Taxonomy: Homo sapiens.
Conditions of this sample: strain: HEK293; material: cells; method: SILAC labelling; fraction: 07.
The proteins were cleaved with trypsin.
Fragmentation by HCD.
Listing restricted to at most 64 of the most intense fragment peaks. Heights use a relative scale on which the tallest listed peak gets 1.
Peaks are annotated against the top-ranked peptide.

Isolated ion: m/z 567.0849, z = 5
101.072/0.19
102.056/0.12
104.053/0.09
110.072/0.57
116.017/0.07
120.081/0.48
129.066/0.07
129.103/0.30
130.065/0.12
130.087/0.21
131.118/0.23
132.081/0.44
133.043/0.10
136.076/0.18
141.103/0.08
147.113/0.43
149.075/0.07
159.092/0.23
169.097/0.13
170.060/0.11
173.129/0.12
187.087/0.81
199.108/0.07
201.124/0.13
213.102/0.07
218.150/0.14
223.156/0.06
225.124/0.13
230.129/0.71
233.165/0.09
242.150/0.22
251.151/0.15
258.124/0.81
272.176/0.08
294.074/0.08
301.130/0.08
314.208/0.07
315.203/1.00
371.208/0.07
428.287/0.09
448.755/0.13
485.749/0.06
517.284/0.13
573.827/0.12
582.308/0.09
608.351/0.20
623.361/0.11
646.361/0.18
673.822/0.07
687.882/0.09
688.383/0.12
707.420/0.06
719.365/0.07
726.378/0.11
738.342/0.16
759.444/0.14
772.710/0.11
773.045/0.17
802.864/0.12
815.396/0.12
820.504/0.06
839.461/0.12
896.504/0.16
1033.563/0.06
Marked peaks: 147.113 [y1 +K], 218.150 [y2 +A], 315.203 [y3 +P], 428.287 [y4 +I], 646.361 [y6 +SM], 759.444 [y7 +I], 896.504 [y8 +H], 448.755 [y8++], 1033.563 [y9 +H], 517.284 [y9++], 573.827 [y10++ +L], 623.361 [y11++ +V], 687.882 [y12++ +E], 258.124 [b2 +AW], 371.208 [b3 +L], 129.103 [y1-H2O], 130.087 [y1-NH3], 201.124 [y2-NH3], 230.129 [a2], 141.103 [int PA-CO], 169.097 [int PA], 223.156 [int LH-CO], 242.150 [int LQ], 251.151 [int LH], 301.130 [int YH], 101.072 [immonium Q], 102.056 [immonium E], 104.053 [immonium M], 110.072 [immonium H], 133.043 [immonium C(cam)], 136.076 [immonium Y], 159.092 [immonium W], 688.383 [y12++ isotope]
Possible identities: {"AWLQQYHNQC[Carbamidomethyl]QEVLHHISMIPAK": "99%"}
PTMs: carbamidomethylation on C10
Calculated mass: 2830.3796 Da
Intensity explained: 61%
Cleavages seen: 13 of 22
Observed mass: 2830.388 Da